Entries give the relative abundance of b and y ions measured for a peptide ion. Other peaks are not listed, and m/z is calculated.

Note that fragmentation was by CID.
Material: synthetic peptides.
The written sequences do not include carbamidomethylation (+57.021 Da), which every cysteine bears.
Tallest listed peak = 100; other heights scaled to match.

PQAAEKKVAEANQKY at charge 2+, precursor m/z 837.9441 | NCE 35
297.156 / 5 b3
310.176 / 4 y2
368.193 / 4 b4
438.235 / 1 y3
461.735 / 1 y8 2+
497.235 / 11 b5
552.278 / 5 y4
619.330 / 2 b12 2+
623.315 / 15 y5
625.330 / 12 b6
683.360 / 22 b13 2+
689.870 / 4 y12 2+
725.388 / 9 y13 2+
747.407 / 100 b14 2+
752.357 / 8 y6
753.425 / 12 b7
789.418 / 8 y14 2+
823.394 / 12 y7
852.494 / 9 b8
922.463 / 9 y8
923.531 / 17 b9
1050.558 / 13 y9
1052.573 / 24 b10
1123.611 / 11 b11
1178.653 / 11 y10
1237.654 / 7 b12
1307.695 / 4 y11
1365.712 / 7 b13
1378.733 / 3 y12
1449.770 / 5 y13

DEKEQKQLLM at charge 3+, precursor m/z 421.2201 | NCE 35
150.058 / 27 y1
245.077 / 7 b2
263.142 / 4 y2
379.688 / 1 b6 2+
443.717 / 1 b7 2+
500.259 / 18 b8 2+
502.214 / 2 b4
504.285 / 2 y4
509.292 / 25 y8 2+
556.801 / 100 b9 2+
573.813 / 2 y9 2+
630.273 / 13 b5
632.380 / 2 y5

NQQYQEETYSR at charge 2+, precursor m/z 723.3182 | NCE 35
243.109 / 20 b2
262.151 / 14 y2
371.167 / 28 b3
425.214 / 34 y3
526.262 / 47 y4
534.231 / 31 b4
602.267 / 9 y9 2+
655.305 / 37 y5
662.289 / 25 b5
666.297 / 15 y10 2+
784.347 / 59 y6
791.332 / 13 b6
912.406 / 73 y7
920.374 / 15 b7
1021.422 / 12 b8
1075.469 / 100 y8
1184.485 / 9 b9
1203.528 / 87 y9
1271.517 / 4 b10

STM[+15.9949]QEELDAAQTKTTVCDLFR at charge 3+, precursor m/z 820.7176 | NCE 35
322.187 / 1 y2
336.122 / 4 b3
355.668 / 1 y5 2+
405.202 / 4 y6 2+
435.271 / 7 y3
464.181 / 4 b4
550.298 / 4 y4
570.298 / 4 y9 2+
593.224 / 12 b5
620.821 / 15 y10 2+
684.851 / 10 y11 2+
710.329 / 15 y5
720.369 / 27 y12 2+
722.266 / 7 b6
725.330 / 6 b13 2+
755.888 / 37 y13 2+
775.854 / 12 b14 2+
809.397 / 79 y6
813.401 / 24 y14 2+
826.378 / 3 b15 2+
835.350 / 6 b7
869.943 / 61 y15 2+
875.912 / 4 b16 2+
910.445 / 12 y7
934.465 / 100 y16 2+
950.377 / 6 b8
955.927 / 4 b17 2+
998.986 / 87 y17 2+
1011.493 / 21 y8
1013.441 / 3 b18 2+
1021.414 / 4 b9
1063.015 / 99 y18 2+
1092.451 / 7 b10
1136.533 / 40 y19 2+
1139.588 / 4 y9
1143.517 / 3 b20 2+
1220.510 / 1 b11
1240.635 / 1 y10
1321.558 / 1 b12

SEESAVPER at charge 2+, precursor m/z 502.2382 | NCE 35
175.119 / 7 y1
217.082 / 18 b2
304.162 / 4 y2
346.124 / 14 b3
394.201 / 7 y7 2+
401.214 / 100 y3
433.157 / 7 b4
458.722 / 2 y8 2+
571.320 / 13 y5
603.262 / 50 b6
658.352 / 21 y6
787.394 / 30 y7
829.357 / 1 b8

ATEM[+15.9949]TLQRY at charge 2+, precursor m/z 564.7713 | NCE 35
173.092 / 2 b2
182.081 / 8 y1
302.135 / 3 b3
338.182 / 75 y2
414.208 / 3 y6 2+
449.170 / 12 b4
466.241 / 100 y3
474.234 / 97 b8 2+
478.729 / 35 y7 2+
529.253 / 11 y8 2+
550.218 / 11 b5
579.325 / 28 y4
663.302 / 23 b6
680.373 / 40 y5
791.360 / 25 b7
827.408 / 29 y6
947.461 / 13 b8
956.451 / 15 y7

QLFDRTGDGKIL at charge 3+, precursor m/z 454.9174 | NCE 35
242.150 / 8 b2
245.186 / 15 y2
301.679 / 4 y6 2+
352.203 / 4 y7 2+
373.281 / 4 y3
389.218 / 12 b3
409.711 / 8 b7 2+
430.302 / 50 y4
487.767 / 46 y9 2+
495.736 / 4 b9 2+
545.329 / 15 y5
559.783 / 4 b10 2+
561.301 / 58 y10 2+
602.351 / 15 y6
616.325 / 23 b11 2+
617.843 / 100 y11 2+